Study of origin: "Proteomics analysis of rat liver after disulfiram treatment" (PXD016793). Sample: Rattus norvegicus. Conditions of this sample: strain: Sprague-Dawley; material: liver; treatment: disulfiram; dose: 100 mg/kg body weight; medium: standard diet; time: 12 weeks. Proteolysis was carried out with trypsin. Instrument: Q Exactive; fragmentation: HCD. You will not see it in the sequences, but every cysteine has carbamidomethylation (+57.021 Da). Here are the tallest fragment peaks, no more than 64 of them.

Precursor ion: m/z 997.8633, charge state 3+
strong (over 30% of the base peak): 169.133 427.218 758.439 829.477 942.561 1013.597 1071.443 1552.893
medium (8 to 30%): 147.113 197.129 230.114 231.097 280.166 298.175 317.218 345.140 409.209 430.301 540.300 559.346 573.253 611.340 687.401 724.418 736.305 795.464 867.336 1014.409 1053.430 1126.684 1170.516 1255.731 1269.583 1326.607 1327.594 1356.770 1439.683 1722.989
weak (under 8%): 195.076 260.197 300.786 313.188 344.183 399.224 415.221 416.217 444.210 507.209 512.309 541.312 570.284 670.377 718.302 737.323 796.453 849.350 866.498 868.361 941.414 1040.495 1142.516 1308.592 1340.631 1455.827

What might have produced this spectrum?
{"TQDVEYMFGVVGIPVTEIALAAQELGIK": 0.99}

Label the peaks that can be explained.
m/z 147.113: y1
m/z 169.133: int. PV-CO
m/z 197.129: int. PV
m/z 230.114: b2
m/z 231.097: int. TE
m/z 260.197: y2
m/z 280.166: int. PVT-H2O
m/z 298.175: int. PVT
m/z 313.188: int. GVVG
m/z 317.218: y3
m/z 344.183: int. TEI
m/z 345.140: b3
m/z 415.221: int. TEIA
m/z 416.217: a4
m/z 427.218: int. PVTE
m/z 430.301: y4
m/z 444.210: b4
m/z 507.209: int. DVEY
m/z 540.300: int. PVTEI
m/z 559.346: y5
m/z 573.253: b5
m/z 611.340: int. PVTEIA
m/z 670.377: y6-NH3
m/z 687.401: y6
m/z 718.302: b6-H2O
m/z 736.305: b6
m/z 758.439: y7
m/z 829.477: y8
m/z 849.350: b7-H2O
m/z 942.561: y9
m/z 1013.597: y10
m/z 1053.430: b9-H2O
m/z 1071.443: b9
m/z 1126.684: y11
m/z 1142.516: a10
m/z 1170.516: b10
m/z 1255.731: y12
m/z 1269.583: b11
m/z 1308.592: b12-H2O
m/z 1326.607: b12
m/z 1356.770: y13
m/z 1439.683: b13
m/z 1455.827: y14
m/z 1552.893: y15
m/z 1722.989: y17